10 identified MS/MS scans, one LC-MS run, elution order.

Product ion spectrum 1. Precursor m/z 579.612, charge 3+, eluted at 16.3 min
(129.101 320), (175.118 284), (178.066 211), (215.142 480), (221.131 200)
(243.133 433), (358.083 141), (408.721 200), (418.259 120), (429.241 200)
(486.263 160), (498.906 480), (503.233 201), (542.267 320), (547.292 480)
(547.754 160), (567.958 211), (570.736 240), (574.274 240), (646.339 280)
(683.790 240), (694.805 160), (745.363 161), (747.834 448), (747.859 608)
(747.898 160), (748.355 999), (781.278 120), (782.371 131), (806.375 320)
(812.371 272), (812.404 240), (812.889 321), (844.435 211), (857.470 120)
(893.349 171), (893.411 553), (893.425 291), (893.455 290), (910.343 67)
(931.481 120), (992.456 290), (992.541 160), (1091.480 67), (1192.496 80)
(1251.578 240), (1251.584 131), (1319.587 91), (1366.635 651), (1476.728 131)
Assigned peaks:
- y1 +R, 175.118
- y4 +EKD, 547.292
- y5 +V, 646.339
- y6 +C[Carbamidomethyl], 806.375
- y7 +S, 893.411
- y8 +V, 992.456
- y10 +C[Carbamidomethyl]V, 1251.584
- y11 +D, 1366.635
- y11++, 683.790
- y12++ +K, 747.859
- y12+++, 498.906
- y13++ +E, 812.371
- b2 +IE, 243.133
- b4 +KD, 486.263
- b6 +C[Carbamidomethyl]V, 745.363
- b7 +V, 844.435
- b8 +S, 931.481
- b9 +C[Carbamidomethyl], 1091.480
- b11 +VE, 1319.587
- y12-H2O, 1476.728
- a2, 215.142
- int(KDC[Carbamidomethyl]V), 503.233
- y12++ isotope, 748.355
Proposed sequence: IEKDC[Carbamidomethyl]VVSC[Carbamidomethyl]VEKDR (0.99)

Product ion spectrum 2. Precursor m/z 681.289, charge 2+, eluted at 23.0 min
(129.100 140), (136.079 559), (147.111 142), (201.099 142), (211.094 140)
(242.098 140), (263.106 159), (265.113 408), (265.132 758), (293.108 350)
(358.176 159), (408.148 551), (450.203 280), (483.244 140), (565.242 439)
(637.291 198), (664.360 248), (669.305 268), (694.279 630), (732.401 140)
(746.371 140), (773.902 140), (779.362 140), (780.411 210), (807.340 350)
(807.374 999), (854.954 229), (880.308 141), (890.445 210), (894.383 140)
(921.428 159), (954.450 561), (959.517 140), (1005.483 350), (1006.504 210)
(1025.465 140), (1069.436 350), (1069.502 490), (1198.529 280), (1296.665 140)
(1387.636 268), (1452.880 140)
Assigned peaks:
- y3 +M[Oxidation]QR, 450.203
- y4 +D, 565.242
- y5 +E, 694.279
- y6 +L, 807.374
- y7 +F, 954.450
- y8 +D, 1069.436
- y9 +E, 1198.529
- b2 +YE, 293.108
- b3 +D, 408.148
- y7-CH4SO, 890.445
- b7-H2O, 894.383
- a1, 136.079
- a2, 265.113
- int(DF), 263.106
Proposed sequence: YEDFLEDM[Oxidation]QR (0.99)

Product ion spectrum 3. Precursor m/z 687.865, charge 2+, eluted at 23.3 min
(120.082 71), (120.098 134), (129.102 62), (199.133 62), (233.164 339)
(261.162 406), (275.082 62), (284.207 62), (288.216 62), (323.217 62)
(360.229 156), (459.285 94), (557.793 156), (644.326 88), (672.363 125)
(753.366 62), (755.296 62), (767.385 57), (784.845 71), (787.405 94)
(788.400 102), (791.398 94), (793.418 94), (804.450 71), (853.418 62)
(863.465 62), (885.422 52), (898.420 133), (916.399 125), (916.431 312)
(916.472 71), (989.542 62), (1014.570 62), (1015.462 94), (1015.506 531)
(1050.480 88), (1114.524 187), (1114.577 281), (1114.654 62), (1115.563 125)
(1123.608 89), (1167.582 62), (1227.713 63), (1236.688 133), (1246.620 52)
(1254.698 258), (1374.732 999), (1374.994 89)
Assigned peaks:
- y6, 672.363
- y7 +D, 787.405
- y8 +E, 916.431
- y9 +V, 1015.506
- y10 +V, 1114.577
- y10++, 557.793
- b2 +FI, 261.162
- b3 +V, 360.229
- b4 +V, 459.285
- y1-H2O, 129.102
- y8-H2O, 898.420
- a2, 233.164
- precursor, 1374.732
- immonium F, 120.082
- y10 isotope, 1115.563
Proposed sequence: FIVVEDSLTSHK (0.90)

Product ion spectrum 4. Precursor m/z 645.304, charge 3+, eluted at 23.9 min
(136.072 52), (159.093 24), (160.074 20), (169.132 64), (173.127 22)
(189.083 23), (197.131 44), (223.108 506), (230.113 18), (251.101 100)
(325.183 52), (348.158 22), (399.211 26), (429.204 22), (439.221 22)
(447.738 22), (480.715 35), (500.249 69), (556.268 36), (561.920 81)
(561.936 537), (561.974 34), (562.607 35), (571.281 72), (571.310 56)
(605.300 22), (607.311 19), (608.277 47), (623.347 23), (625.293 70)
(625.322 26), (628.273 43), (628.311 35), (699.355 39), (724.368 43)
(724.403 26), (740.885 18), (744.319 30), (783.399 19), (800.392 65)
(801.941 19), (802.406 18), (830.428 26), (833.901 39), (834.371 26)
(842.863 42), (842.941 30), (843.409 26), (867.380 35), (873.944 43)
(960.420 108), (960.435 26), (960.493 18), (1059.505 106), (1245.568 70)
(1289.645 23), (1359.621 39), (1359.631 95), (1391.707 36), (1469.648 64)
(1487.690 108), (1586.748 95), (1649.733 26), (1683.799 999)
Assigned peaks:
- y3 +SHR, 399.211
- y4 +T, 500.249
- y5 +A, 571.281
- y6 +Q, 699.355
- y7 +T, 800.392
- y8 +C[Carbamidomethyl], 960.435
- y8++, 480.715
- y9 +V, 1059.505
- y10 +W, 1245.568
- y11 +N, 1359.621
- y12 +Q, 1487.690
- y12++, 744.319
- y13 +V, 1586.748
- y14 +P, 1683.799
- y14+++, 561.936
- b2 +SY, 251.101
- b3 +P, 348.158
- y7-NH3, 783.399
- y12-H2O, 1469.648
- y14-NH3++, 833.901
- b4-H2O, 429.204
- a2, 223.108
- int(PV-CO), 169.132
- int(TS), 189.083
- int(PV), 197.131
- int(TQ), 230.113
- int(PVQ), 325.183
- int(PVQNWV), 724.368
- immonium W, 159.093
Proposed sequence: SYPVQNWVC[Carbamidomethyl]TQATSHR (0.99)

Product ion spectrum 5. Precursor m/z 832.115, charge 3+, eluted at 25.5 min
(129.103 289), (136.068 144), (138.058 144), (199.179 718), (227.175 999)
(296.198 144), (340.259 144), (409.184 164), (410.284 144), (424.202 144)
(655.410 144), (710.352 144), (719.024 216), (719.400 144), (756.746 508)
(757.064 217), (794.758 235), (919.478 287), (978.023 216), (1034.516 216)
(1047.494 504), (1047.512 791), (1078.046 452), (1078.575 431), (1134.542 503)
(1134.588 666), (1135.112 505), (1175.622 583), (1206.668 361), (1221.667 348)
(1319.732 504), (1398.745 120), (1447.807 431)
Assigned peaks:
- y3 +YNK, 424.202
- y10, 1047.512
- y11 +K, 1175.622
- y18++, 978.023
- y19++ +L, 1034.516
- y20++ +S, 1078.046
- y20+++, 719.024
- y21++ +L, 1134.588
- b2 +LL, 227.175
- b3 +L, 340.259
- b6 +SLD, 655.410
- b10, 1078.575
- b11 +Q, 1206.668
- b12 +I, 1319.732
- b13 +K, 1447.807
- y1-H2O, 129.103
- y13-H2O, 1398.745
- a2, 199.179
Proposed sequence: LLLSLDNTHAQIKPPAGSDVYNK (0.90)

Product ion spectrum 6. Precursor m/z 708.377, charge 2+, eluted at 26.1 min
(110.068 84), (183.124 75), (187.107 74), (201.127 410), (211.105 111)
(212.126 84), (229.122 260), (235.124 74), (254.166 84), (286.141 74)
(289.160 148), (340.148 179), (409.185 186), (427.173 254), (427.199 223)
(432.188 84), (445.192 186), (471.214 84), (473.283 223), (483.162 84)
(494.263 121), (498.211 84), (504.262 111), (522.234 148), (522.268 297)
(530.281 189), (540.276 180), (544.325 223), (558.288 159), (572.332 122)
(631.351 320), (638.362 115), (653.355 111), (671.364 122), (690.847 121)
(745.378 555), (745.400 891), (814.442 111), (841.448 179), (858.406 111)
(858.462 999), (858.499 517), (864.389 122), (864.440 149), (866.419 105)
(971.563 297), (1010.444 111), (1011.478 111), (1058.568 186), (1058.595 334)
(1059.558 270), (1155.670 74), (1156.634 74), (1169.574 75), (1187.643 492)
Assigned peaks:
- y2 +NR, 289.160
- y4 +AL, 473.283
- y5 +A, 544.325
- y6 +S, 631.351
- y7 +N, 745.400
- y8 +L, 858.462
- y9 +L, 971.563
- y10 +S, 1058.595
- y11 +E, 1187.643
- b2 +EV, 229.122
- b4 +ES, 445.192
- b5 +L, 558.288
- b6 +L, 671.364
- y8-NH3, 841.448
- b2-H2O, 211.105
- b3-H2O, 340.148
- b4-H2O, 427.173
- b5-H2O, 540.276
- b6-H2O, 653.355
- a2, 201.127
- a5, 530.281
Proposed sequence: EVESLLNSAALNR (0.99)

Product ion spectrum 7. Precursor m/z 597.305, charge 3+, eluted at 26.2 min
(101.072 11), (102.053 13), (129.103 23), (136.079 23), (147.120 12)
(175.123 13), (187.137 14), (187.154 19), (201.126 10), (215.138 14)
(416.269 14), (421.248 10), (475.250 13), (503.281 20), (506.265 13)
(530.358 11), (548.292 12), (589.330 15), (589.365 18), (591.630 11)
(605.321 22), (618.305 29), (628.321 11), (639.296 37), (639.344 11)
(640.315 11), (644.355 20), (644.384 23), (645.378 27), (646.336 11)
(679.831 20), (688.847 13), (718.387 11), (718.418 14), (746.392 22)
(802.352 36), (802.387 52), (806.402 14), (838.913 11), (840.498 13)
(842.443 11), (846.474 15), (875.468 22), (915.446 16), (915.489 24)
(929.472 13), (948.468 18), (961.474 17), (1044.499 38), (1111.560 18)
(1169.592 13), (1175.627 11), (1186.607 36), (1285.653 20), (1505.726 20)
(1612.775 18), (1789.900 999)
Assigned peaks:
- y5, 503.281
- y6 +D, 618.305
- y7 +K, 746.392
- y8 +E, 875.468
- b5, 639.296
- b6 +Y, 802.387
- b7 +L, 915.446
- b8 +E, 1044.499
- y1-H2O, 129.103
- y13-NH3, 1505.726
- precursor-NH3+++, 591.630
- precursor, 1789.900
- immonium Q, 101.072
- immonium E, 102.053
Proposed sequence: [Gln->pyro-Glu]-QRIEEYLEKDGLGEK (0.90)

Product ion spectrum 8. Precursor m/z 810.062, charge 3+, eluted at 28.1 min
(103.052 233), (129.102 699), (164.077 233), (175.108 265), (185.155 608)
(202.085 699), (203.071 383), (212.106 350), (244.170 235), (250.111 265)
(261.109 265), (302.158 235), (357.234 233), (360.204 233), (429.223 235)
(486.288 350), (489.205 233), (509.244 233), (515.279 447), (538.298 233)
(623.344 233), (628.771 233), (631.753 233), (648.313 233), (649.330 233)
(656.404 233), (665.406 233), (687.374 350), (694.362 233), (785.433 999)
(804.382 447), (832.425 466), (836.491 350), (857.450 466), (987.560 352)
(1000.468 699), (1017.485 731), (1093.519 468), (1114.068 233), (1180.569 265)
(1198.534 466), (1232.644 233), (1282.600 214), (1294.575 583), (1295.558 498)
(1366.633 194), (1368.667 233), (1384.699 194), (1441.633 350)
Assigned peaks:
- y2 +PK, 244.170
- y4 +EL, 486.288
- y5 +H, 623.344
- y6 +A, 694.362
- y7 +Y, 857.450
- y7++, 429.223
- y8 +C[Carbamidomethyl], 1017.485
- y8++, 509.244
- y9 +Y, 1180.569
- y10 +N, 1294.575
- y11 +F, 1441.633
- y16++, 1000.468
- y18++ +VK, 1114.068
- b2 +SN, 202.085
- b9, 987.560
- y1-H2O, 129.102
- precursor-NH3+++, 804.382
- y10 isotope, 1295.558
Proposed sequence: SNVKPLNSFFNYC[Carbamidomethyl]YAHELPK (0.99)

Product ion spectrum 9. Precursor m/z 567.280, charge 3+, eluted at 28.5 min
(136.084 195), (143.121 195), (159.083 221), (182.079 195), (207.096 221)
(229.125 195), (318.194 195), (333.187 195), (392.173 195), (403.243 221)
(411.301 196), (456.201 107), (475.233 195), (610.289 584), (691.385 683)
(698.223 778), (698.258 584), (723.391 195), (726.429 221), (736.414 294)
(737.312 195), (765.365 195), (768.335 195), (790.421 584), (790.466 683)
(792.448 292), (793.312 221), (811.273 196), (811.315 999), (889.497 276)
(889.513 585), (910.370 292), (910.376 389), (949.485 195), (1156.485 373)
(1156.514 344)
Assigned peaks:
- y6, 691.385
- y7 +V, 790.466
- y8 +V, 889.513
- b6, 698.223
- b7 +I, 811.315
- b8 +V, 910.376
- b10 +VM[Oxidation], 1156.485
- b7-H2O, 793.312
- b14-H2O++, 768.335
Proposed sequence: DHSDQDIVVM[Oxidation]LIGNK (0.90)

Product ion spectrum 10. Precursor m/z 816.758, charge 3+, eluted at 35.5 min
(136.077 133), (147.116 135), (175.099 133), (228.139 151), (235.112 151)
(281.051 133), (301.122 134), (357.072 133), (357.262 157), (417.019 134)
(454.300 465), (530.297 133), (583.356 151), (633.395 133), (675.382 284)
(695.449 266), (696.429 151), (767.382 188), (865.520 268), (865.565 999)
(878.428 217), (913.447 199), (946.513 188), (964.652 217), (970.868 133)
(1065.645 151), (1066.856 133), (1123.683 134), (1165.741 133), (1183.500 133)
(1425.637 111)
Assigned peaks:
- y1 +K, 147.116
- y3 +PL, 357.262
- y4 +P, 454.300
- y6 +IQ, 695.449
- y8 +GL, 865.565
- y9 +V, 964.652
- y10 +T, 1065.645
- y12++ +SL, 633.395
- b2 +AY, 235.112
- b11, 1183.500
- immonium Y, 136.077
Proposed sequence: AYTSMEANTVDSLTVGLIQPPLK (0.90)

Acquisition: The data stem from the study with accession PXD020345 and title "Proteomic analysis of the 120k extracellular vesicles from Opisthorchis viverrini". The sample under study is from Opisthorchis viverrini. Vesicles from adult fluke culture medium purified by ultracentrifugation and an iodixanol gradient; trypsin shaving, sonication cargo release, Triton/SDS membrane solubilisation; in-gel digestion (5 slices); Eksigent nanoLC C18, TripleTOF 6600, positive mode, information-dependent acquisition. Sample conditions: material: 120k extracellular vesicles from adult worm excretory/secretory products; medium: RPMI 1640 with 1% glucose; extract: intravesicular cargo proteins (sonication release); fraction: gel slice 5. Proteins were cut into peptides with trypsin. Acquired on TripleTOF 6600.